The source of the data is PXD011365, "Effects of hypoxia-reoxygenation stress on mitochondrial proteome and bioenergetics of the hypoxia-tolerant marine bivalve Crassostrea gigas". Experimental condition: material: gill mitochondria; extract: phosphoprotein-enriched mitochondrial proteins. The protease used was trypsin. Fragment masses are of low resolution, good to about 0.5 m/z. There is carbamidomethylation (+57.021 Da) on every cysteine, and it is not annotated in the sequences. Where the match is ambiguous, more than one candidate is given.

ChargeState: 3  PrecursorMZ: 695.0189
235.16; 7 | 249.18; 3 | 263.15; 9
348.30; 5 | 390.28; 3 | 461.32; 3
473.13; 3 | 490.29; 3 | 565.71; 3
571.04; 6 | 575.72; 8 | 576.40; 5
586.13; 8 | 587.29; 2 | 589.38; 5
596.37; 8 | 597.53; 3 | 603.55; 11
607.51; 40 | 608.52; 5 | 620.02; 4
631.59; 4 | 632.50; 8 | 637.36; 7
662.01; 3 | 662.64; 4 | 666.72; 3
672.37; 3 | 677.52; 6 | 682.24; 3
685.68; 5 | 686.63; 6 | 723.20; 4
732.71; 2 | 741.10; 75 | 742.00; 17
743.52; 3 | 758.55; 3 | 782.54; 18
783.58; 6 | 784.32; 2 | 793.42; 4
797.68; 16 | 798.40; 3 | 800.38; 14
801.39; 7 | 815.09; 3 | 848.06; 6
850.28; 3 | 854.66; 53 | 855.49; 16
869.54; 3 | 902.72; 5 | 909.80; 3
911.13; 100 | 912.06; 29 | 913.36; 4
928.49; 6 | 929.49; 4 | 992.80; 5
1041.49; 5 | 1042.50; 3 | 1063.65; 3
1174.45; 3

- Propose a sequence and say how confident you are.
  VYINLPNVHYFGVDYNR (prob. 99%)

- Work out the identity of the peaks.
  235.16  a2
263.15  b2
348.30  a3
490.29  b4
586.13  y9++
603.55  b5
607.51  b10++
723.20  y6
741.10  y12++
797.68  y13++
854.66  y14++
911.13  y15++